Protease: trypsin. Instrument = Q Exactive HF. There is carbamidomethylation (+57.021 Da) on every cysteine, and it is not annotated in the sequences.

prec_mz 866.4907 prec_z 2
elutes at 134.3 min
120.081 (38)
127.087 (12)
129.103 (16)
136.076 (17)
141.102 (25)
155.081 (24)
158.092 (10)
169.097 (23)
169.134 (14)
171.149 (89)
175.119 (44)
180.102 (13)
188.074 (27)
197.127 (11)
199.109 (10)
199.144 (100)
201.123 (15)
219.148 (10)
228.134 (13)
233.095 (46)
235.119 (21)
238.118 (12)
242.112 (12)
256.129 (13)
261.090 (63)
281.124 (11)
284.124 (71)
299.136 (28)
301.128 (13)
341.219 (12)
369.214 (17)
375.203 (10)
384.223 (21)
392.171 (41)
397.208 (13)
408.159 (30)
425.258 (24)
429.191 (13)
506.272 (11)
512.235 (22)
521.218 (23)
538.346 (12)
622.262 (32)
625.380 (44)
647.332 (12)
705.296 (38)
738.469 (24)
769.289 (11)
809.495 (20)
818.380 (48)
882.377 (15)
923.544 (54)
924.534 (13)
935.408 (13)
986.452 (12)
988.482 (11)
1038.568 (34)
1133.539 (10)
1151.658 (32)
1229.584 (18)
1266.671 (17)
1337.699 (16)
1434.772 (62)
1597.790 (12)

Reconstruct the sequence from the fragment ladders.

The 2+ precursor at m/z 866.4907 corresponds to a neutral mass of 1730.967 Da.

y ladder (C-terminus first), start = water + proton (19.018):
y1 175.119: +156.101 = R
y3 425.258: +250.139 = a gap, perhaps H + L/I
y4 538.346: +113.088 = L/I
y5 625.380: +87.034 = S
y6 738.469: +113.089 = L/I
y7 809.495: +71.026 = A
y8 923.544: +114.049 = N
y9 1038.568: +115.024 = D
y10 1151.658: +113.090 = L/I
y11 1266.671: +115.013 = D
y13 1434.772: +168.101 = a gap, perhaps A + P
Beyond the last y ion, up to the whole peptide (MH+): 297.20 = a stretch of undetermined residues

What the steps support is <gap 297.20><gap 168.101>DLDNALSL<gap 250.139>R; they leave the rest open. Each L may be isoleucine.

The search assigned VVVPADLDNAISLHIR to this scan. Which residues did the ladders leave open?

297.20: VVV, 297.205 by calculation
168.101: PA, 168.090 by calculation
250.139: HI, 250.143 by calculation
Total: 1730.968 Da calculated, 1730.967 Da from the precursor.

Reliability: 99%
Assigned peaks: y1 175.119 | y3 425.258 | y4 538.346 | y5 625.380 | y6 738.469 | y7 809.495 | y8 923.544 | y9 1038.568 | y10 1151.658 | y11 1266.671 | y13 1434.772 | b2 199.144 | y1-NH3 158.092 | a2 171.149 | internal-PAD 284.124 | internal-PADL 397.208 | internal-PADLD 512.235